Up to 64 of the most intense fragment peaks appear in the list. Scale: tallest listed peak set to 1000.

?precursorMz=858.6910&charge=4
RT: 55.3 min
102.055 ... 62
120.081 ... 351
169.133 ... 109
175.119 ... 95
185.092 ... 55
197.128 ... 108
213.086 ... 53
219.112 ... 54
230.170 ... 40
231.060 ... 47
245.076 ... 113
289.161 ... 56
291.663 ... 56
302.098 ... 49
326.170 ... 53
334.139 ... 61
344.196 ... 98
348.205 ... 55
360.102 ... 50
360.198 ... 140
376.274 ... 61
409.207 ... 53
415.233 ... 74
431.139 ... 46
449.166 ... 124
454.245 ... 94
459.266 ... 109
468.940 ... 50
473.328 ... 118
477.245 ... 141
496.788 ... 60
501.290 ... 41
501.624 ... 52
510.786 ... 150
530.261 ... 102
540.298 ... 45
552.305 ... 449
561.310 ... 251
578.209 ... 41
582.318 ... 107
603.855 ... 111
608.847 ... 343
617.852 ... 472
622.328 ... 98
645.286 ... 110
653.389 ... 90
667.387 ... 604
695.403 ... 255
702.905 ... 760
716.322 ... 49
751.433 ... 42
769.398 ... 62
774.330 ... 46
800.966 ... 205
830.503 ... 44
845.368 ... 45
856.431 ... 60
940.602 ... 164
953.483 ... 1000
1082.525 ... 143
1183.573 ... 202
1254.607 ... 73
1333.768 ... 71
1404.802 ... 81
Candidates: {"(+229.16)-GGTHLPDITLVAPVFADDEATEPSFYVANR": "99%"}
Chemical formula: C152[13C]4H236N37[15N]O49 | Theoretical neutral mass: 3430.7248 Da | Precursor mass error: +2.9 ppm | Share of listed intensity explained: 88% | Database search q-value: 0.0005 | Neutral mass: 3430.735 Da | Order not fixed by the main ion series: G1-H4, P6-D7, F15-E19
Ion assignments: {"175.119": "y1", "289.161": "y2", "360.198": "y3", "459.266": "y4", "622.328": "y5", "769.398": "y6", "856.431": "y7", "953.483": "y8", "477.245": "y8++", "1082.525": "y9", "1183.573": "y10", "1254.607": "y11", "582.318": "b4", "291.663": "b4++", "695.403": "b5", "348.205": "b5++", "454.245": "b7++", "510.786": "b8++", "561.310": "b9++", "617.852": "b10++", "1333.768": "b11", "667.387": "b11++", "1404.802": "b12", "702.905": "b12++", "751.433": "b13++", "800.966": "b14++", "552.305": "b9-H2O++", "608.847": "b10-H2O++", "169.133": "int(PV-CO)", "185.092": "int(PS)", "197.128": "int(PV)", "213.086": "int(PD)", "219.112": "int(FA)", "231.060": "int(DD)", "245.076": "int(DE)", "302.098": "int(ADD)", "326.170": "int(LPD)", "334.139": "int(FAD)", "344.196": "int(PVF)", "360.102": "int(DDE)", "415.233": "int(APVF)", "431.139": "int(ADDE)", "449.166": "int(FADD)", "530.261": "int(PVFAD)", "645.286": "int(PVFADD)", "102.055": "imm(E)", "120.081": "imm(F)", "230.170": "tag ion"}

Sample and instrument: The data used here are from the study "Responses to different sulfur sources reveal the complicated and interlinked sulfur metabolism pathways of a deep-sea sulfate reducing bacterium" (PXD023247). This one is from Oceanidesulfovibrio marinus. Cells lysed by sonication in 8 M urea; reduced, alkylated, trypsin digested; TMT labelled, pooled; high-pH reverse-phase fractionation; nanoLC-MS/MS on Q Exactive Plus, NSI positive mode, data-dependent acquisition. Sample details: run type: fraction series; strain: CS1; material: cells. Enzyme: trypsin. The instrument was Q Exactive Plus, and the fragmentation method was HCD.